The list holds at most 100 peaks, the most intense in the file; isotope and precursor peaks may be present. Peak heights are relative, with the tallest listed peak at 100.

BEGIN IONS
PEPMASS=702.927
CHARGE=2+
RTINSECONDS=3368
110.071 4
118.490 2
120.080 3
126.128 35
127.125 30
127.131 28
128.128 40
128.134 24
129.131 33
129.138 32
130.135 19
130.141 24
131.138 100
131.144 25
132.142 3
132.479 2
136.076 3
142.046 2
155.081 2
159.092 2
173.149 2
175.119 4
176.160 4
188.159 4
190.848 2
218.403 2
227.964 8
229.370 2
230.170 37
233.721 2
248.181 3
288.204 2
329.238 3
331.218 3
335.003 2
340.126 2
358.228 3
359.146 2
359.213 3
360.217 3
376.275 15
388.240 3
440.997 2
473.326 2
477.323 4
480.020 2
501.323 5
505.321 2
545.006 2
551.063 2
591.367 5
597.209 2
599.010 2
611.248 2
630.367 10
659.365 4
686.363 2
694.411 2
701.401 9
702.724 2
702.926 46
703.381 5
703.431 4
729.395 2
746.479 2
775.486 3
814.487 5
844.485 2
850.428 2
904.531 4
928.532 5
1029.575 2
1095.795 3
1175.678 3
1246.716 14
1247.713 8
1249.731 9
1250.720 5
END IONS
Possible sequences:
1) (tmt)-GTLEALNTK(tmt), probability 99%
PTMs: a TMT 6/10/11-plex tag on the N-terminus and a TMT 6/10/11-plex tag on K9
Molecular formula: C56[13C]8H111N13[15N]2O19
Backbone bonds with an ion: 6 of 8
Protein's organism: Drosophila melanogaster
Measured neutral mass: 1403.839 Da
Fragment annotation: 126.128 = tag reporter, 127.125 = tag reporter, 127.131 = tag reporter, 128.128 = tag reporter, 128.134 = tag reporter, 129.131 = tag reporter, 129.138 = tag reporter, 130.135 = tag reporter, 130.141 = tag reporter, 131.138 = tag reporter, 131.144 = tag reporter, 132.142 = tag reporter M+1, 230.170 = cleaved tag, 376.275 = y(1), 388.240 = b(2), 473.326 = a(3), 477.323 = y(2), 501.323 = b(3), 591.367 = y(3), 630.367 = b(4), 694.411 = precursor-NH3++, 702.926 = precursor++, 703.431 = precursor++ M+1, 775.486 = y(5), 814.487 = b(6), 904.531 = y(6), 928.532 = b(7), 1029.575 = b(8)

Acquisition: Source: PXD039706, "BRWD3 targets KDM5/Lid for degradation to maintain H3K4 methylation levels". Source organism: Drosophila melanogaster. Sample details: material: embryos; time: 18-24 h after egg laying; extract: anti-HA immunoprecipitation; mixed conditions: BRWD3-HA IP and Oregon-R control IP, 3 replicates each. Digestion: trypsin. Fragmentation was carried out by HCD, with Orbitrap Fusion as the instrument.